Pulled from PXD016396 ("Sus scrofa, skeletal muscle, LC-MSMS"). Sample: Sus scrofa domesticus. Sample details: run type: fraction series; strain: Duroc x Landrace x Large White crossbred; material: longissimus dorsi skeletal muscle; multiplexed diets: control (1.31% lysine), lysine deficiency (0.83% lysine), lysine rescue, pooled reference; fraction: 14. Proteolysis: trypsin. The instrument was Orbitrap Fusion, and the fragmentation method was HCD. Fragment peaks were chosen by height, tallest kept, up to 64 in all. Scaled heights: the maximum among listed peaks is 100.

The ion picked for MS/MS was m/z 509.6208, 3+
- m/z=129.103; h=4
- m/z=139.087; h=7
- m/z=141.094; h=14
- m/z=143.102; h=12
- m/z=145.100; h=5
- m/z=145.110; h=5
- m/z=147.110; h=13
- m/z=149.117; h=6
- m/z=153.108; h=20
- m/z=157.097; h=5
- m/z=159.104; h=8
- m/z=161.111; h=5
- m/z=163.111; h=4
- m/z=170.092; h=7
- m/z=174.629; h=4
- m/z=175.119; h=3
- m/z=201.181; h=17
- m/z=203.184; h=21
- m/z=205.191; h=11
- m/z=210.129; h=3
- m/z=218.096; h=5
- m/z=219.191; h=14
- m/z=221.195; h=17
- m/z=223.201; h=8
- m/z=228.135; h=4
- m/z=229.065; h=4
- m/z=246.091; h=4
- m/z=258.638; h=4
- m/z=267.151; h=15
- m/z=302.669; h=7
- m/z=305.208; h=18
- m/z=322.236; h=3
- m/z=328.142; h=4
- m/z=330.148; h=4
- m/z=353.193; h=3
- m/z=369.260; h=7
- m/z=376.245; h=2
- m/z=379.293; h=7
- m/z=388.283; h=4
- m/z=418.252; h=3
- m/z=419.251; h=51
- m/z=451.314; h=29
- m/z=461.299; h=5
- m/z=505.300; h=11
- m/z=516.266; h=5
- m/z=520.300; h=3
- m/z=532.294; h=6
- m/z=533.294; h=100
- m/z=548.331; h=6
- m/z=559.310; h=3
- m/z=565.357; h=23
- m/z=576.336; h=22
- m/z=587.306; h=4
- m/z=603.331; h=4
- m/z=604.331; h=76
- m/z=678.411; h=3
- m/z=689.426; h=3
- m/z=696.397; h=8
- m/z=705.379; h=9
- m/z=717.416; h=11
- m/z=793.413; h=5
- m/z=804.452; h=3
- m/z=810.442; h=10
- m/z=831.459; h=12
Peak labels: 218.096 (internal NM-CO); 228.135 (internal IN); 246.091 (internal NM); 305.208 (whole tag); 419.251 (b1); 451.314 (y1); 505.300 (a2); 516.266 (b2-NH3); 533.294 (b2); 548.331 (y2-NH3); 565.357 (y2); 576.336 (a3); 587.306 (b3-NH3); 604.331 (b3); 696.397 (y3); 717.416 (b4); 793.413 (y4-NH3); 810.442 (y4); 831.459 (b5)
Best match: [iTRAQ8plex]-NNAINMNK[iTRAQ8plex]
Confidence: 50%
Next best: [iTRAQ8plex]-NNALNMNK[iTRAQ8plex], 50%
Measured neutral mass: 1525.841 Da